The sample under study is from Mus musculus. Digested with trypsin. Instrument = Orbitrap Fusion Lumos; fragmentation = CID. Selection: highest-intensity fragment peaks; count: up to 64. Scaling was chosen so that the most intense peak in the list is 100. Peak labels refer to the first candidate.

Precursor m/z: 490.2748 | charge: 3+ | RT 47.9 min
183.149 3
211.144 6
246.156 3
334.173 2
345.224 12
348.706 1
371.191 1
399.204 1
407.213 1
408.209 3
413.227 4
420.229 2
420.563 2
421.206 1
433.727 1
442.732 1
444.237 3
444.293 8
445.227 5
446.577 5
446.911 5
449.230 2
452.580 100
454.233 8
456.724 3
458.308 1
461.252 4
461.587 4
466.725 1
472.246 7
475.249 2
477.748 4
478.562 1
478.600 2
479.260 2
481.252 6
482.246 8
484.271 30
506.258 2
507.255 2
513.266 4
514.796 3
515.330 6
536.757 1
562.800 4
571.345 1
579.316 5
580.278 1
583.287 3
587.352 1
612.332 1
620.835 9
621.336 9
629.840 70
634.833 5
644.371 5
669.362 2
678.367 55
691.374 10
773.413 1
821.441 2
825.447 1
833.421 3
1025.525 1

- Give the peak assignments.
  [(452.580, "y12+++"), (629.840, "y11++"), (678.367, "y12++"), (484.271, "p-H2O+++"), (345.224, "y3"), (621.336, "y11-H2O++ M+1"), (620.835, "y11-H2O++"), (444.293, "y4"), (515.330, "y5"), (211.144, "b2"), (579.316, "y10++"), (644.371, "y6"), (562.800, "b10++"), (413.227, "b7++"), (477.748, "b8++"), (513.266, "b9++"), (183.149, "a2"), (246.156, "y2"), (514.796, "y9++"), (669.362, "y12-H2O++"), (420.563, "y11+++ M+1"), (420.229, "y11+++"), (612.332, "b11++"), (1025.525, "b9"), (825.447, "b7"), (773.413, "y7"), (348.706, "b6++")]

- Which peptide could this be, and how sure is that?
  1) LPTERVEEAVVAR	0.99